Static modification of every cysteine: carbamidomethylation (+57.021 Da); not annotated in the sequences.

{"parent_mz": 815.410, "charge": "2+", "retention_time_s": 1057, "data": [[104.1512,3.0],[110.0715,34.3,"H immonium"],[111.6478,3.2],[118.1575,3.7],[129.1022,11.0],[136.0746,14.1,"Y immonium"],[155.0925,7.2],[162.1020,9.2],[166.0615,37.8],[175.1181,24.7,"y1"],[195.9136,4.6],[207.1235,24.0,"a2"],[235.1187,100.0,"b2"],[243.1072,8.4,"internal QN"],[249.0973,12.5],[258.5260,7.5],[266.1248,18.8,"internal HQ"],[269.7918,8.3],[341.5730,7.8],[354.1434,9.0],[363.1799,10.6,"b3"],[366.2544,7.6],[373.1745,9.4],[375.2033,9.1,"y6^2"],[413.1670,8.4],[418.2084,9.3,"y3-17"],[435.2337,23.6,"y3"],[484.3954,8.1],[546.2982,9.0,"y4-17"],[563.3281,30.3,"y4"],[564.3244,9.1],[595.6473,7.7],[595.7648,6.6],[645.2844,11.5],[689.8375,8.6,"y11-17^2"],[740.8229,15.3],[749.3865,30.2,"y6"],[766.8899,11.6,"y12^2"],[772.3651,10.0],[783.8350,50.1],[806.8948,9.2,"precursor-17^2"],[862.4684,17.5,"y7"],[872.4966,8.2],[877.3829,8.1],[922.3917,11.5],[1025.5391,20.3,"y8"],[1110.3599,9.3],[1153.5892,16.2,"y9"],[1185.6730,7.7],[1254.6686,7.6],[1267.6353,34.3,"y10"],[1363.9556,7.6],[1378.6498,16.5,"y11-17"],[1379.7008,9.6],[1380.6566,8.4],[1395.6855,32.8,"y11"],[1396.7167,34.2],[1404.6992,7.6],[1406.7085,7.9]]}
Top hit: PHQNQYLGEKPYR - high
Elemental formula: C73H108N22O21; Monoisotopic mass: 1628.8059 Da; Explained intensity: 56%; Backbone bonds with an ion: 10 of 12

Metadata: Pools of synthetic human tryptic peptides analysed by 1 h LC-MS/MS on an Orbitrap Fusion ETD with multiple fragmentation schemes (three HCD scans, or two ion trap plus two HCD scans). Conditions of this sample: run type: standard. Fragmentation was done with HCD. Origin: chemical peptide synthesis.